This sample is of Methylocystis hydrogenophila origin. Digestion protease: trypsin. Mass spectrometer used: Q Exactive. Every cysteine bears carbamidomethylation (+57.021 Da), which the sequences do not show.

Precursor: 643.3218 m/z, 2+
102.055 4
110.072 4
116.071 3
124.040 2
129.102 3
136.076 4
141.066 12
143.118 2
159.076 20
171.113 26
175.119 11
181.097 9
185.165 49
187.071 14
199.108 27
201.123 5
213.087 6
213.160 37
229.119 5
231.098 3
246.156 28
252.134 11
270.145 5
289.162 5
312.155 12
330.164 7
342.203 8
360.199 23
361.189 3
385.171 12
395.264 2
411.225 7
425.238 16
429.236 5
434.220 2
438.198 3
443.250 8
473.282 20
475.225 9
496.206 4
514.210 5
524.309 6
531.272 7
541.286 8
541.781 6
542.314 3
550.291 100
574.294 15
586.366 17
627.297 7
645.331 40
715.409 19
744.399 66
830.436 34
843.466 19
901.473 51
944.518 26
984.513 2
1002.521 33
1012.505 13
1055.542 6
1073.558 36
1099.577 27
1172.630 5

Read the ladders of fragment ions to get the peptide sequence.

The precursor at m/z 643.3218 with charge 2+ has a neutral mass of 1284.629 Da.

y series, reading in from the C-terminus, initial value water plus a proton (19.018):
y1 175.119: +156.101 = R
y2 289.162: +114.043 = N
y3 360.199: +71.037 = A
y4 473.282: +113.083 = L/I
y5 586.366: +113.084 = L/I
y6 715.409: +129.043 = E
y7 830.436: +115.027 = D
y8 901.473: +71.037 = A
y9 1002.521: +101.048 = T
y10 1099.577: +97.056 = P
Between the last y ion and the whole peptide (MH+): 186.06 = perhaps W, or A + D, or E + G (order unknown)

b ions, from the N-terminus, starting at a proton (1.007):
b(n) 187.071: +186.064 = perhaps W, or A + D, or E + G (order unknown)
b(n) 385.171: +198.100 = perhaps P + T (order unknown)

What the steps support is {186.064}PTADELLANR; they leave the rest open. I and L are not distinguished.

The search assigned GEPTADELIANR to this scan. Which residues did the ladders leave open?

Gap 186.064 -> GE (186.064)
Total: 1284.631 Da calculated, 1284.629 Da from the precursor.

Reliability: very strong
Fragment matches: {"y10++": 550.291, "y8": 901.473, "y7": 830.436, "y9": 1002.521, "internal PT": 199.108, "y10": 1099.577, "internal PT-CO": 171.113, "y3": 360.199, "a2": 159.076, "y4": 473.282, "y6": 715.409, "y5": 586.366, "b2": 187.071, "b4": 385.171, "y1": 175.119, "internal PTA-H2O": 252.134, "internal PT-H2O": 181.097, "y10-H2O++": 541.286, "internal PTADEL": 627.297, "y10-NH3++": 541.781, "internal PTA": 270.145, "internal PTADE": 514.210, "y2": 289.162, "E immonium": 102.055, "b5-H2O": 438.198, "y9-H2O": 984.513}
Probable second peptide in the scan: IVETVVAVNDAR (2+), giving b2 213.160, y2 246.156, b3 342.203, b4 443.250, y4 475.225, b5 542.314, y5 574.294, y6 645.331, y7 744.399, y8 843.466, y9 944.518, y10 1073.558, y11 1172.630